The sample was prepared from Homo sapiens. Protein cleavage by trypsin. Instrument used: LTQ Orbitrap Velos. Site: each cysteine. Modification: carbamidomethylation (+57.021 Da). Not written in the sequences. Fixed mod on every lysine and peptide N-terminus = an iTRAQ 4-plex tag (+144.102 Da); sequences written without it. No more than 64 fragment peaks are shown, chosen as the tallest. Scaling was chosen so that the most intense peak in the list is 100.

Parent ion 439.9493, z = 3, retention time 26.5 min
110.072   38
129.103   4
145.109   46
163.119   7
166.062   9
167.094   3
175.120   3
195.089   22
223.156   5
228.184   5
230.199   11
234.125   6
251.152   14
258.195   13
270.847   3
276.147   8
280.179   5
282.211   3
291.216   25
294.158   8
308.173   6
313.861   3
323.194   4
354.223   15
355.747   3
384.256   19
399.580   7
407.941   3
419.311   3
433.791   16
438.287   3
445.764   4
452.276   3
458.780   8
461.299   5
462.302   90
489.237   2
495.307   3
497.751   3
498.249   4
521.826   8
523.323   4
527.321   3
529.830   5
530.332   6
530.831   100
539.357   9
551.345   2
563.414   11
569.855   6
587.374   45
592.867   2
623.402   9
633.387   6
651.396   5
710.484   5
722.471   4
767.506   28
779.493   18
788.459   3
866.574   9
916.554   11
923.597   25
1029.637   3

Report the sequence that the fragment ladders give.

Precursor neutral mass is 1316.826 Da (m/z 439.9493, charge state 3+).

y series, read from the C-terminus, beginning at water plus a proton (19.018):
y1 291.216: +272.198 = K(+144.10)
y2 563.414: +272.198 = K(+144.10)
y3 710.484: +147.070 = F
y4 767.506: +57.022 = G
y5 866.574: +99.068 = V
y6 923.597: +57.023 = G
Step from the last y ion to MH+: 394.24 = a mass that would fit H + L/I, after taking off the terminal +144.10

With a proton (1.007) as the starting point, the b ladder from the N-terminus reads:
b1 258.195: +257.188 = L/I with the terminal +144.10
b3 452.276: +194.081 = a mass that would fit G + H
b4 551.345: +99.069 = V

Given the precursor mass, the b ion at 258.195 and the y ion at 923.597 break bonds that are 137.05 apart: H

Assigned peptide IHGVGFKK, theoretical mass 1316.829 Da. These steps cannot tell L from I.

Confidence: 0.99
Ion assignments:
  110.07 H immonium
  145.11 intact tag
  167.09 int(HG-28)
  195.09 int(HG)
  230.20 a1
  258.20 b1
  282.21 y2^2+
  291.22 y1
  294.16 int(HGV)
  354.22 y7^3+
  355.75 y3^2+
  384.26 y4^2+
  433.79 y5^2+
  452.28 b3
  462.30 y6^2+
  530.83 y7^2+
  551.35 b4
  563.41 y2
  710.48 y3
  767.51 y4
  866.57 y5
  923.60 y6